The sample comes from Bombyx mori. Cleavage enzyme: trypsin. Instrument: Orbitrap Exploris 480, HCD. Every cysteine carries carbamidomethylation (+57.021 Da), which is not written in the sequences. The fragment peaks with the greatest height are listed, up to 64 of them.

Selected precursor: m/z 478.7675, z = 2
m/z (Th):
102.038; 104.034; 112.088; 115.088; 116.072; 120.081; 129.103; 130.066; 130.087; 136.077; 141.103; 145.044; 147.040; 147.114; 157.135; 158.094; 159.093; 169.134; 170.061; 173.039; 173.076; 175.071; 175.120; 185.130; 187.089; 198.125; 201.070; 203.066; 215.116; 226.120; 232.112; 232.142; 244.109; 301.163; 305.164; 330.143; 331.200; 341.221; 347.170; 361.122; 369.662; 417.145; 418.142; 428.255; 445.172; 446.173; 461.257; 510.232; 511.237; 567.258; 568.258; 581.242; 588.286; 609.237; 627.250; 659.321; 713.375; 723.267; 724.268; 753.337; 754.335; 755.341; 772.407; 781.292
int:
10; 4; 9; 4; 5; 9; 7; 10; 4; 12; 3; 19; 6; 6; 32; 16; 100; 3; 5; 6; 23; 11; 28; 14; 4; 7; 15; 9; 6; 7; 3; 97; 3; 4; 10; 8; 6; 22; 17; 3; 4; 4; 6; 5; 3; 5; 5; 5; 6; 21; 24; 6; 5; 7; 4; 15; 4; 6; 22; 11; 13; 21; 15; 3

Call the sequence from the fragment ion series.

At charge 2+, a precursor m/z of 478.7675 gives a neutral mass of 955.520 Da.

Starting from water plus a proton (19.018), the y series reads from the C-terminus:
y1 147.114: +128.096 = K
y3 341.221: +194.107 = perhaps P + P
y4 428.255: +87.034 = S
y5 588.286: +160.031 = C(+57.02)
y6 659.321: +71.035 = A
y7 772.407: +113.086 = L/I
Delta (MH+ - last y): 184.12 = possibly A + L/I

b series, N-terminal end first, starting from the mass of a proton (1.007):
b2 185.130: +184.123 = possibly A + L/I
b? 713.375: +528.245 = an unassigned stretch
Last b -> MH+ - H2O (whole peptide): 225.14 = possibly K + P

Across the two ladders, b 713.375 to the complement of y 341.221: 97.06 = P
Across the two ladders, b 713.375 to the complement of y 147.114: 97.05 = P

That gives [184.123 Da]LACSPPK; these steps do not settle the rest. Leu and Ile weigh the same, so both are written L.

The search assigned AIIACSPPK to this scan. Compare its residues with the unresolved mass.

AI accounts for the 184.123 gap (calc. 184.121).
Peptide mass: 955.516 Da (calculated).

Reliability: firm
Peak annotations:
y1-H2O 129.103
y1-NH3 130.087
y1 147.114
a2 157.135
b2 185.130
y3 341.221
y4 428.255
y5 588.286
y6 659.321
b7 713.375
y7 772.407